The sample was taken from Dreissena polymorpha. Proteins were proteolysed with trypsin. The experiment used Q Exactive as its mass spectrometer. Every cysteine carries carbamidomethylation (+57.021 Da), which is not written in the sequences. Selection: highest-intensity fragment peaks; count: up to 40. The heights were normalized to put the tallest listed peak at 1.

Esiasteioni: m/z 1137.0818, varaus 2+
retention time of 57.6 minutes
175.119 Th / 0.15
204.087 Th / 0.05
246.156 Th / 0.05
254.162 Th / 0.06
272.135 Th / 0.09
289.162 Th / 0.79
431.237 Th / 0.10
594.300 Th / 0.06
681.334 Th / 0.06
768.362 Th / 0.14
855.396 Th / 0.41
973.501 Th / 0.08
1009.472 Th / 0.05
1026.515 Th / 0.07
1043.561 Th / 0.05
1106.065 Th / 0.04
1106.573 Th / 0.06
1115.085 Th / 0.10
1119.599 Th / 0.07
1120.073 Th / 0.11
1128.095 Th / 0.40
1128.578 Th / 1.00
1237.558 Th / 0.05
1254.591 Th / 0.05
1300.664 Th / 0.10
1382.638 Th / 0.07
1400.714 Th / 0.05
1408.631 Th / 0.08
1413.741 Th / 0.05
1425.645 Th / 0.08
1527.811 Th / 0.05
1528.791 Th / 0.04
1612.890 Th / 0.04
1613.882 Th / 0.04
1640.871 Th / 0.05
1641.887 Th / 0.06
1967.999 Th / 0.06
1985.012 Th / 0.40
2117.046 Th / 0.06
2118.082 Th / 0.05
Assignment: RPYTQNLGLQELNIQTDNR
P(correct): 99%
Close rivals: -
Mods: none
Molecular formula: C96H157N31O33
Calculated mass: 2272.1560 Da
Precursor error: -3.1 ppm
Explained intensity: 65%
Cleavages seen: 10 of 18
Protein: Dihydrolipoyl dehydrogenase (DPMN_117738, A0A9D4GJK4)
Location: 313-331
Organism: Dreissena polymorpha
Order not fixed by the main ion series: Y3-L7, G8-L9, Q10-E11, Q15-D17
Assigned peaks: 175.119 (y1) | 289.162 (y2) | 973.501 (y8) | 1400.714 (y12) | 2117.046 (y18) | 254.162 (b2) | 1043.561 (b9) | 1300.664 (b11) | 1413.741 (b12) | 1527.811 (b13) | 1640.871 (b14) | 1985.012 (b17) | 272.135 (y2-NH3) | 1967.999 (b17-NH3) | 1128.095 (p-H2O 2+) | 1128.578 (p-NH3 2+) | 1641.887 (b14 iso1)